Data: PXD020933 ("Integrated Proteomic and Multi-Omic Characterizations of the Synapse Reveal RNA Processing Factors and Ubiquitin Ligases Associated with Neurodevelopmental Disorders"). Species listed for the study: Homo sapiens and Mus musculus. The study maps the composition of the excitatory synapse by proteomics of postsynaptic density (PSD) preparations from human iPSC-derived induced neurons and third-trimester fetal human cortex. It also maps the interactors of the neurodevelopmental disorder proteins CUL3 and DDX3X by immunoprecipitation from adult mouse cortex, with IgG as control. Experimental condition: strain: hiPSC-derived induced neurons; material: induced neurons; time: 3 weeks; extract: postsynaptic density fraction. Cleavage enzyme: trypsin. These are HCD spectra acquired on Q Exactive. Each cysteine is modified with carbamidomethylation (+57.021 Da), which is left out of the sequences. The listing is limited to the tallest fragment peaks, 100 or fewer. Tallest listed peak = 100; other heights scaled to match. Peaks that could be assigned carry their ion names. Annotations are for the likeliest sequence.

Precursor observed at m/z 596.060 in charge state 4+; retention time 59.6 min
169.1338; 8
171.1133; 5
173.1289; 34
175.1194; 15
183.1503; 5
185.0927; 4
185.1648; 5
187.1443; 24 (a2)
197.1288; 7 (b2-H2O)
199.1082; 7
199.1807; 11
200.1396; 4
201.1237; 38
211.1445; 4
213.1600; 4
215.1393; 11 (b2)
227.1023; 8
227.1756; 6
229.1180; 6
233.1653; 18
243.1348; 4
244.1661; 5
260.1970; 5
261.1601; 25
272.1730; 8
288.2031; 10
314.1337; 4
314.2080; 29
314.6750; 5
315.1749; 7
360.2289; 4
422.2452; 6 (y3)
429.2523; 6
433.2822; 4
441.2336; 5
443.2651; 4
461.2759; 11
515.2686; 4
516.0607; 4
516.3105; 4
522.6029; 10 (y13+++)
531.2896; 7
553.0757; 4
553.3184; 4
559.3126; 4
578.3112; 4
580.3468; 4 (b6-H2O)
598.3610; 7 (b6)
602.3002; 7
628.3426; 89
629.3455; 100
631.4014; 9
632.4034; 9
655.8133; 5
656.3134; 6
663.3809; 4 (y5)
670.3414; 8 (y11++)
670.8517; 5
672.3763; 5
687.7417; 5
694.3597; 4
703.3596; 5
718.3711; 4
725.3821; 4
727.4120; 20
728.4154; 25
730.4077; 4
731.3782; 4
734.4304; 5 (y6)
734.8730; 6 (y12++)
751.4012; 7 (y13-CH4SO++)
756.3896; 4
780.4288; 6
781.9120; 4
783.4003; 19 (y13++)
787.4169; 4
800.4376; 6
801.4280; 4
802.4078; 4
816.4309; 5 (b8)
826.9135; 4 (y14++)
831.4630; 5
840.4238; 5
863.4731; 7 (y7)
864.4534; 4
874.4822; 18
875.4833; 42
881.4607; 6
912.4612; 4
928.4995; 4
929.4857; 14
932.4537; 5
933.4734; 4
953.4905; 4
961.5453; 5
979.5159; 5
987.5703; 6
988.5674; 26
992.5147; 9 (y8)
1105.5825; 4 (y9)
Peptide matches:
1. TLKPGTMSPESFLEEAQIM[Oxidation]KK, probability 90%
Elemental formula: C104H173N25O34S2; Calculated mass: 2380.2018 Da; Intensity explained: 15%; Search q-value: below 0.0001